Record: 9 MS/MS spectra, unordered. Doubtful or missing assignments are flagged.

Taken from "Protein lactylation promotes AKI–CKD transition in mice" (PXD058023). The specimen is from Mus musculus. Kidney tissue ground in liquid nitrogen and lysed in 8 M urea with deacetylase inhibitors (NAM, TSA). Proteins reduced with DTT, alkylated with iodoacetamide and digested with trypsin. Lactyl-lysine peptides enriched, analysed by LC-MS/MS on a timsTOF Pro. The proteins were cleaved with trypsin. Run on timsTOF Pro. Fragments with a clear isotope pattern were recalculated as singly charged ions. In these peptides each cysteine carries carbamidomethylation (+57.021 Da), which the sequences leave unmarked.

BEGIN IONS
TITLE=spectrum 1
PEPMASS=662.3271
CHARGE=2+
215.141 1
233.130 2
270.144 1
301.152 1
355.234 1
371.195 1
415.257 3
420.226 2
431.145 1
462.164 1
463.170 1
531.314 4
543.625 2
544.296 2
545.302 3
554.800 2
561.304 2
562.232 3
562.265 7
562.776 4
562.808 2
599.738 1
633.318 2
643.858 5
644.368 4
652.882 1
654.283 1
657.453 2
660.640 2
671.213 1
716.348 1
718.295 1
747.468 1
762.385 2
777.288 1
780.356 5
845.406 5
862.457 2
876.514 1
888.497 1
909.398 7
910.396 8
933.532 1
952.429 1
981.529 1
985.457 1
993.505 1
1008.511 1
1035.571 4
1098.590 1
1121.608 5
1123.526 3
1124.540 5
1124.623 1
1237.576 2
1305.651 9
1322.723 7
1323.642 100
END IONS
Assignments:
  633.318 y5
  780.356 y6
  909.398 y7
  1123.526 y8
  562.265 y8++
  415.257 b3
  544.296 b4
  1323.642 prec
Proposed sequence: SLK[hydroxyisobutyryl]EM[Oxidation]EESIR, 40%
Observed mass: 1322.640 Da

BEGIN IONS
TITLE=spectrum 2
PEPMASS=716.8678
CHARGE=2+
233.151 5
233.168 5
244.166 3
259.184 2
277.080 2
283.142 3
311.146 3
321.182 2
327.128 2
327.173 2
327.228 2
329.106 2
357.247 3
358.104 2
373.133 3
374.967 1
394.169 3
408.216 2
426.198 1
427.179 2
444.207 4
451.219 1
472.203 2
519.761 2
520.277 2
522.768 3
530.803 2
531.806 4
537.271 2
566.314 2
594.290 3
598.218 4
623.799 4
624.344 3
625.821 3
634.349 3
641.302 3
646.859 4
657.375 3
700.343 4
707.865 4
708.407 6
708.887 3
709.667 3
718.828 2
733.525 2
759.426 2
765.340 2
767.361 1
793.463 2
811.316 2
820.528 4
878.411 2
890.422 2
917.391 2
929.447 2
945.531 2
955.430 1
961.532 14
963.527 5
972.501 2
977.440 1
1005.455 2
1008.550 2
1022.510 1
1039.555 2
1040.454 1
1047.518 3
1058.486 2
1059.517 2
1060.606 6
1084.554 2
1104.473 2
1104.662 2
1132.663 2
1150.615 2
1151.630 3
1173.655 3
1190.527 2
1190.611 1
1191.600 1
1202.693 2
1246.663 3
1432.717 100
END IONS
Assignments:
  244.166 y2
  357.247 y3
  961.532 y7
  1060.606 y8
  530.803 y8++
  566.314 y9++
  1246.663 y10
  373.133 b4
  472.203 b5
  929.447 b8-H2O
  1058.486 b9-H2O
  444.207 a5
  707.865 prec-H2O++
Proposed sequence: ADDAVK[hydroxyisobutyryl]NFELPK, 40%
Observed mass: 1431.721 Da

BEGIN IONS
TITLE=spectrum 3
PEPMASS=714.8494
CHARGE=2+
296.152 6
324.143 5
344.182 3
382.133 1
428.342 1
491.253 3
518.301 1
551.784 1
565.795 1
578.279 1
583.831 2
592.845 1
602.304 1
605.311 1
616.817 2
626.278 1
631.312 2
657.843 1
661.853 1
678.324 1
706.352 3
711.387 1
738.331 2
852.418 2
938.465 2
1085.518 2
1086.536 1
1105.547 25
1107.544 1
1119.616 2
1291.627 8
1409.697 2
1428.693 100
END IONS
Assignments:
  738.331 y6
  938.465 y8
  1085.518 y9
  344.182 b2
  491.253 b3
  578.279 b4
  605.311 y5-H2O
  1107.544 b9-H2O
  706.352 prec-NH3++
  1428.693 prec
Proposed sequence: K[hydroxyisobutyryl]EFSIDVGYER, 40% or HWPFMVVNDAGR, 15%
Another sequence also explains some of the peaks.
Observed mass: 1427.684 Da

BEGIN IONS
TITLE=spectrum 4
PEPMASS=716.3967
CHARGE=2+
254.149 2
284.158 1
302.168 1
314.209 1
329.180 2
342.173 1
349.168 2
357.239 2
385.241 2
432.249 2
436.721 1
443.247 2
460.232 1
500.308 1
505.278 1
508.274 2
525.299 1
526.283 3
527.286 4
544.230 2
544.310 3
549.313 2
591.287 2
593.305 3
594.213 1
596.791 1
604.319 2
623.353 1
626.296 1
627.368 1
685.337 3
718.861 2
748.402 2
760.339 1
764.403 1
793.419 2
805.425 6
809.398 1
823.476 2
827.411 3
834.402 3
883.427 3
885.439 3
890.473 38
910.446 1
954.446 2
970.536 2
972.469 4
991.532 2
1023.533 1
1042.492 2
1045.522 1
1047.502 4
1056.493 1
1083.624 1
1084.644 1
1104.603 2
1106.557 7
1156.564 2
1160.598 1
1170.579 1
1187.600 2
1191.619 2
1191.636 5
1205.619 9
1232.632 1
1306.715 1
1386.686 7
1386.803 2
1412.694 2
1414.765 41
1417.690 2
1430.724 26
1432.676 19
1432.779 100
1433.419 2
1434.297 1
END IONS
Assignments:
  349.168 y3
  591.287 y5
  805.425 y6
  991.532 y8
  1106.557 y9
  1205.619 y10
  627.368 b6
  970.536 b8
  1083.624 b9
  1187.600 y10-H2O
  823.476 b7-H2O
Proposed sequence: LIVDSVK[hydroxyisobutyryl]ELDSK, 40%
Observed mass: 1430.779 Da

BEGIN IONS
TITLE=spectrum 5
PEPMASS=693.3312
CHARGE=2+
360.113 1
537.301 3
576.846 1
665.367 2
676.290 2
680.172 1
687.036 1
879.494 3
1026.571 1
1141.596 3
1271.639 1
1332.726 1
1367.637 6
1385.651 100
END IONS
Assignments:
  537.301 y4
  665.367 y5
  879.494 y6
  1026.571 y7
  1141.596 y8
  360.113 b3
Proposed sequence: DEDFK[hydroxyisobutyryl]QYINK, 40%
Observed mass: 1384.648 Da

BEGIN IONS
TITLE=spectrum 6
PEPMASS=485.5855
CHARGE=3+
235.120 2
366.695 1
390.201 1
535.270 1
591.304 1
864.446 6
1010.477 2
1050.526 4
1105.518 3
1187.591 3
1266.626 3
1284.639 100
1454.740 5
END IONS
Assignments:
  390.201 y3
  864.446 y6
  1050.526 y7
  1187.591 y8
  1284.639 y9
  591.304 b5
  1266.626 y9-H2O
  1454.740 prec
  235.120 int PH
Proposed sequence: GLPHWPK[hydroxyisobutyryl]YDQK, 90%
Protein match: Carboxylesterase 1F (Ces1f, Q91WU0)
Observed mass: 1453.735 Da

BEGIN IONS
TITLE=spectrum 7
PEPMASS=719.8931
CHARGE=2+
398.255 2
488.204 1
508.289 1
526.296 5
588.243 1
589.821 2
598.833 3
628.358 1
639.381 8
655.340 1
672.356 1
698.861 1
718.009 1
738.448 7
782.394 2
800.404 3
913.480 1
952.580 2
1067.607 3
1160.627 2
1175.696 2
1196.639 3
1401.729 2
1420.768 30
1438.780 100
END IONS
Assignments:
  526.296 y4
  639.381 y5
  738.448 y6
  952.580 y7
  1067.607 y8
  1196.639 y9
  598.833 y9++
  800.404 b6
  913.480 b7
  508.289 y4-H2O
  589.821 y9-H2O++
  782.394 b6-H2O
  1438.780 prec
Proposed sequence: ELEDK[hydroxyisobutyryl]VIELHK, 90%
Observed mass: 1437.772 Da

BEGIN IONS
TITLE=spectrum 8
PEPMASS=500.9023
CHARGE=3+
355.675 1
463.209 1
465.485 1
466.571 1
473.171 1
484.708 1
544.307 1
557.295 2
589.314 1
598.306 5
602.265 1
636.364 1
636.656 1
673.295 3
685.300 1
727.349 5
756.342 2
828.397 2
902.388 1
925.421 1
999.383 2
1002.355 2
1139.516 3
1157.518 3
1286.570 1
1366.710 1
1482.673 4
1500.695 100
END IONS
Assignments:
  598.306 y4
  727.349 y5
  828.397 y6
  1157.518 y9
  1286.570 y10
  602.265 b4
  1139.516 y9-H2O
  756.342 b6-H2O
  1500.695 prec
Proposed sequence: K[hydroxyisobutyryl]EEEATEWQHK, 90%
Protein match: Radixin (Rdx, P26043)
Observed mass: 1499.685 Da

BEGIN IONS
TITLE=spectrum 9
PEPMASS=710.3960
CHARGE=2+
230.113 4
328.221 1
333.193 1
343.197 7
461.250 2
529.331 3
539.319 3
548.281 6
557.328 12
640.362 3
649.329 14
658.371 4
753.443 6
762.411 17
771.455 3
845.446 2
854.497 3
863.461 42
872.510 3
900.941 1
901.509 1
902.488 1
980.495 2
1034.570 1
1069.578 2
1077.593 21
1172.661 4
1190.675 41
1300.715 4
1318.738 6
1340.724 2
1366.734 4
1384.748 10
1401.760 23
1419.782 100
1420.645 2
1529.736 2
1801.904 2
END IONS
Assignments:
  333.193 y2
  461.250 y3
  548.281 y4
  649.329 y5
  762.411 y6
  863.461 y7
  1077.593 y8
  1190.675 y9
  1318.738 y10
  230.113 b2
  343.197 b3
  557.328 b4
  658.371 b5
  771.455 b6
  872.510 b7
  845.446 y7-H2O
  1172.661 y9-H2O
  1300.715 y10-H2O
  539.319 b4-H2O
  640.362 b5-H2O
  753.443 b6-H2O
  854.497 b7-H2O
  1069.578 b9-H2O
  529.331 a4
  1419.782 prec
  328.221 int LK[hydroxyisobutyryl]
Proposed sequence: TQLK[hydroxyisobutyryl]TITSQWK, 90%
Protein match: Methylmalonate-semialdehyde/malonate-semialdehyde dehydrogenase [acylating], mitochondrial (Aldh6a1, Q9EQ20)
Observed mass: 1418.777 Da